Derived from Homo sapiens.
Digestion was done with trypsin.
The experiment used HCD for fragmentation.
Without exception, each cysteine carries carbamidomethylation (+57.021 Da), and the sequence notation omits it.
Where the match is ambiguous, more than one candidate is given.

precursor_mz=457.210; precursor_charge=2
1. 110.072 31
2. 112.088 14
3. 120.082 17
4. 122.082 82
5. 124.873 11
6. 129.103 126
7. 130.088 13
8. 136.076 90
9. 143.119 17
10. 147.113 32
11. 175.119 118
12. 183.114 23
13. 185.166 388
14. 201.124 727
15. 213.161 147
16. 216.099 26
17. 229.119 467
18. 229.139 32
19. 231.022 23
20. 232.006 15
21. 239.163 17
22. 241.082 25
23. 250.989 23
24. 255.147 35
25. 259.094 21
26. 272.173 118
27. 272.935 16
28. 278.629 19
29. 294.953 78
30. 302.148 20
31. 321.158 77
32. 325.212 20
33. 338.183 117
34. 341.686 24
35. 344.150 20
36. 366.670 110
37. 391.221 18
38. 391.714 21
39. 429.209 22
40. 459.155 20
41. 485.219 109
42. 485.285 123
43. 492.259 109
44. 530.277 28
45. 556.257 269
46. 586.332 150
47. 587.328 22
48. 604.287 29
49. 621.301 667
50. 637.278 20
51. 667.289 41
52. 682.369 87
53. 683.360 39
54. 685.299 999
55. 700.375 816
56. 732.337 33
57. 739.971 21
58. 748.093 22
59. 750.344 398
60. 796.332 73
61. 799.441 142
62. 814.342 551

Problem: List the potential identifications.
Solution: VEEAM(+15.99)YR (confidence 0.99)

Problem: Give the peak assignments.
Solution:
| m/z | ion |
|---|---|
| 112.088 | imm R-17 |
| 136.076 | imm Y |
| 175.119 | y1 |
| 201.124 | a2 |
| 229.119 | b2 |
| 241.082 | int. EE-18 |
| 259.094 | int. EE |
| 278.629 | y4(2+) |
| 321.158 | y2-17 |
| 338.183 | y2 |
| 485.219 | y3 |
| 492.259 | y4-64 |
| 556.257 | y4 |
| 621.301 | y5-64 |
| 667.289 | y5-18 |
| 685.299 | y5 |
| 750.344 | y6-64 |
| 796.332 | y6-18 |
| 814.342 | y6 |

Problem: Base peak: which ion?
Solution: The ion observed at m/z 685.299 is y5. It represents the last 5 residues (EAMYR), charge 1+.

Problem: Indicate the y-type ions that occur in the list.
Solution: y1, y2, y3, y4, y5 and y6.

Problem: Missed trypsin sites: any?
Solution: None were missed.

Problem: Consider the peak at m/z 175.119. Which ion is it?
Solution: m/z 175.119 is due to y1, that is, the last residue (R), charge 1+.